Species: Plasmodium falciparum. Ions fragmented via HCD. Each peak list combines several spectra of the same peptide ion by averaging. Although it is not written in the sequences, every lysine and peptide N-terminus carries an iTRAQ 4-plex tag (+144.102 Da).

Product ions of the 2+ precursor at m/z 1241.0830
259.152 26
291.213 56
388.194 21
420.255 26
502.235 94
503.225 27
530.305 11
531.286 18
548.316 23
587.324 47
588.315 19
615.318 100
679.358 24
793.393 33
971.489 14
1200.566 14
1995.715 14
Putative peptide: NENLLNENNM(ox)DNINMQEK [near certain]
PTMs: oxidation on M10
Elemental formula: C94[13C]6H165N29[15N]2O38S2
Calculated mass: 2480.1515 Da
Share of listed intensity explained: 87%
Residues the ladder does not order: L5-E7, N8-I13
Ions assigned: 259.152 b1; 291.213 y1; 388.194 b2; 420.255 y2; 502.235 b3; 530.305 y3-H2O; 531.286 y3-NH3; 548.316 y3; 587.324 a4; 615.318 b4; 679.358 y4; 793.393 y5; 971.489 b7